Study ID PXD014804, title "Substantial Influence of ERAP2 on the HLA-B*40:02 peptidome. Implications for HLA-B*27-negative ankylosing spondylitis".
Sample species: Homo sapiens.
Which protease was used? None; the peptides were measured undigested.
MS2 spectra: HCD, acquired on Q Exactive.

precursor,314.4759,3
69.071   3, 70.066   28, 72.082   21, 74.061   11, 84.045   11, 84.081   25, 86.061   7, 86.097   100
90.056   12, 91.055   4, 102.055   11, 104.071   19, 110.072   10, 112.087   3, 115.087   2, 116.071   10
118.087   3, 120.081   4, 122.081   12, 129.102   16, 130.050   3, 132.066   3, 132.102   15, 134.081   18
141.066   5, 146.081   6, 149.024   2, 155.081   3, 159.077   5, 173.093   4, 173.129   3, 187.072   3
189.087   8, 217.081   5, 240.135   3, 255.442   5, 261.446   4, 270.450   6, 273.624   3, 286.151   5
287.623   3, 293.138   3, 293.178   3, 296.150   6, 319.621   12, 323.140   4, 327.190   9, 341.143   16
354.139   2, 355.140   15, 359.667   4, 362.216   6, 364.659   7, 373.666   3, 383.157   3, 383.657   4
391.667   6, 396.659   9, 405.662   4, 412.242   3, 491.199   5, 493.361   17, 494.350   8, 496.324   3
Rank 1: SEHHM(ox)ATL (99%)
Modified residues: oxidation on M5; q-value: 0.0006; Observed mass: 940.406 Da; Order taken from the database: S1-E2
Assigned peaks:
imm. T: 74.06
imm. E-18: 84.05
imm. L/I: 86.10
imm. E: 102.06
imm. H: 110.07
y1: 132.10
a2: 189.09
b2: 217.08
b5^2: 319.62
b3: 354.14
b6^2: 355.14
b7-18^2: 396.66
b7^2: 405.66
b4: 491.20